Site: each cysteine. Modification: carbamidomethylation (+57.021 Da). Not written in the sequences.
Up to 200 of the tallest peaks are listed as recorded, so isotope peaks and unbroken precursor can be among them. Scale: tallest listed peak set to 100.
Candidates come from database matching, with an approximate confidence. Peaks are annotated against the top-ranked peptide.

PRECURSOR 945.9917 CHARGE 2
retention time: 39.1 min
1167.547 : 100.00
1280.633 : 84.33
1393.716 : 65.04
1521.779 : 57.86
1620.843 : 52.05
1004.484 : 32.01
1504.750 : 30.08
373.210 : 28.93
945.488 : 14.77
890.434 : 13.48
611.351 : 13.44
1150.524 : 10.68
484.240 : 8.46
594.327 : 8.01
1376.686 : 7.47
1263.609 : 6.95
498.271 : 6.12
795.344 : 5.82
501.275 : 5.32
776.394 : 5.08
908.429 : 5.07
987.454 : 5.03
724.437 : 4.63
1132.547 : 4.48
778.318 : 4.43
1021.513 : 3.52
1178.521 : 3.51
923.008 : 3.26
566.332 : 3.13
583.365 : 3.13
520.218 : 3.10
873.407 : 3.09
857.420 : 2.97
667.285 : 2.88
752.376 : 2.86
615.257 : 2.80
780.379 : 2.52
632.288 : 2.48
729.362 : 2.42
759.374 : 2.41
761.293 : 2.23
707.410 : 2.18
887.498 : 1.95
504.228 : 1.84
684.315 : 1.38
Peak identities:
m/z 373.21: y3 +PEK
m/z 501.28: y4 +Q
m/z 776.39: y6 +QF
m/z 890.43: y7 +N
m/z 1004.48: y8 +N
m/z 1167.55: y9 +Y
m/z 1280.63: y10 +I
m/z 1393.72: y11 +L
m/z 1521.78: y12 +Q
m/z 1620.84: y13 +V
m/z 498.27: b5
m/z 611.35: b6 +L
m/z 724.44: b7 +I
m/z 887.50: b8 +Y
m/z 484.24: y4-NH3
m/z 759.37: y6-NH3
m/z 873.41: y7-NH3
m/z 987.45: y8-NH3
m/z 1150.52: y9-NH3
m/z 1263.61: y10-NH3
m/z 1376.69: y11-NH3
m/z 1504.75: y12-NH3
m/z 752.38: y12-H2O(2+)
m/z 594.33: b6-NH3
m/z 707.41: b7-NH3
m/z 520.22: int YNNQ
Leading candidate: NGVVQLIYNNQFQPEK
How sure: very high
Not ruled out: none
Chemical formula: C85H131N23O26
Error: +2.8 ppm
Intensity explained: 89%
Backbone bonds with an ion: 10 of 15
Order taken from the database: N1-V3, Q11-F12, P14-K16

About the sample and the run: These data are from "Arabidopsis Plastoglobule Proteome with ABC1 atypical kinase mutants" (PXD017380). Sampled organism(s): Arabidopsis thaliana. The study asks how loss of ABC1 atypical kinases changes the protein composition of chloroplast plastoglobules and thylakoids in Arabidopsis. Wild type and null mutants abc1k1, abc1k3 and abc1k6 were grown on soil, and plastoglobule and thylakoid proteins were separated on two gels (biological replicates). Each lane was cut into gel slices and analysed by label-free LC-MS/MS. Conditions of this sample: strain: Col-0; time: 2.5 weeks growth; medium: soil, 16 hour photoperiod. The peptides result from digestion with trypsin. Instrument used: Q Exactive.